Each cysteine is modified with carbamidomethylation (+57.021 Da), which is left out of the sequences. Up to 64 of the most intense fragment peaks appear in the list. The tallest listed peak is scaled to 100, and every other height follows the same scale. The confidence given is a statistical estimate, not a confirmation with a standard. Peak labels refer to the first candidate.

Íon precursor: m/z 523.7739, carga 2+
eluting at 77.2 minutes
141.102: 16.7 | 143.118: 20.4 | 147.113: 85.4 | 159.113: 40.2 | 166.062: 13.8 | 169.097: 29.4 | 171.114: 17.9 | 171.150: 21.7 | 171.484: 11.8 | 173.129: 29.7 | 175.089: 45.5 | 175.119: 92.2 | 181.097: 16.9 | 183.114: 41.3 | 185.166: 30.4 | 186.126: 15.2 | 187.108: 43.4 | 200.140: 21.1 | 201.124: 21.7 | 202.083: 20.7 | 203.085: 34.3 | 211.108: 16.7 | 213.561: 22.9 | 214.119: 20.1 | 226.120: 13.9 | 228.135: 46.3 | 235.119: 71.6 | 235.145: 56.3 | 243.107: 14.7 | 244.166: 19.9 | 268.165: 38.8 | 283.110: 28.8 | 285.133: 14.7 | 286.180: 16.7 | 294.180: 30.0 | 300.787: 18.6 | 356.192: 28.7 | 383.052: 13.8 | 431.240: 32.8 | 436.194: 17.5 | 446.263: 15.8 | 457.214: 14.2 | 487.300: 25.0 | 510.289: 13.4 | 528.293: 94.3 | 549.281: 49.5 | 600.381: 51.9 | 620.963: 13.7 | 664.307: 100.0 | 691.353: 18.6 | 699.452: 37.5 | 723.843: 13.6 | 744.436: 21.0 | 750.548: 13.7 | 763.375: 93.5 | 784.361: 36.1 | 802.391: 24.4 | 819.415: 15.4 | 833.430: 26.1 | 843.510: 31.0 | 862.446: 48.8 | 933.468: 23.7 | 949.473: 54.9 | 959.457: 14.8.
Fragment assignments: 147.113 is y1 +K, 294.180 is y2 +F, 431.240 is y3 +H, 528.293 is y4 +P, 691.353 is y5 +Y, 819.415 is y6 +Q, 933.468 is y7 +N, 228.135 is b2 +LN, 356.192 is b3 +Q, 802.391 is y6-NH3, 211.108 is b2-NH3, 200.140 is a2
Interpretation: LNQYPHFK (confidence 0.99)
Modified residues: none
Theoretical neutral mass: 1045.5345 Da
Share of listed intensity explained: 21%
Backbone bonds with an ion: 7 of 7
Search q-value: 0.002
Neutral mass: 1045.533 Da
Specificity: one end was not made by the enzyme
Order not fixed by the main ion series: none

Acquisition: The specimen is from Rattus norvegicus. Sample details: strain: Sprague-Dawley; material: liver; treatment: none (standard diet alone); dose: 0 mg/kg body weight; medium: standard diet; time: 12 weeks. Protein cleavage by trypsin. Spectra were acquired by HCD fragmentation; the instrument was Q Exactive.